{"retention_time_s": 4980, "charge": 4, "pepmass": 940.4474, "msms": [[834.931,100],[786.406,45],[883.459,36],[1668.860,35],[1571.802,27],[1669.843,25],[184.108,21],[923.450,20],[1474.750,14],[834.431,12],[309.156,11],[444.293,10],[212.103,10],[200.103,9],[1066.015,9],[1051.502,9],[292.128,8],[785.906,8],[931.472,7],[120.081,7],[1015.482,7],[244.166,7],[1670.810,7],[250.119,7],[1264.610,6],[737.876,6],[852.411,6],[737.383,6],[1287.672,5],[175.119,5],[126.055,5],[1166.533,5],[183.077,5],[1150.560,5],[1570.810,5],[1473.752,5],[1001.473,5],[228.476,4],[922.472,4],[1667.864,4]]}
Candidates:
1. AQPLEDLASFQELSQTPGHTEELAN(deam)GAADSFTSAPK [0.55]
Neutral mass: 3757.760 Da
Fragment annotation: y9 (923.45); b2 (200.10); y11 (1051.50); immonium F (120.08); y2 (244.17); y8 (852.41); y7 (737.38); y12 (1166.53); b2-NH3 (183.08)

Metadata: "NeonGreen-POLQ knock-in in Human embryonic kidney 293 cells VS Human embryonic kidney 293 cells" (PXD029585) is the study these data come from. Sample from Homo sapiens. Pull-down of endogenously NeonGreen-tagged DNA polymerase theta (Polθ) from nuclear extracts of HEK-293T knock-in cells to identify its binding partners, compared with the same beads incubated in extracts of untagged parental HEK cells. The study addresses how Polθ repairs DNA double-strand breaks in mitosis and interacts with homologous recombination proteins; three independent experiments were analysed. Conditions of this sample: strain: HEK-293T; material: nuclear extract; extract: mNeonGreen-Trap immunoprecipitation. Digest: trypsin. Spectra were acquired by HCD fragmentation; the instrument was Orbitrap Exploris 480.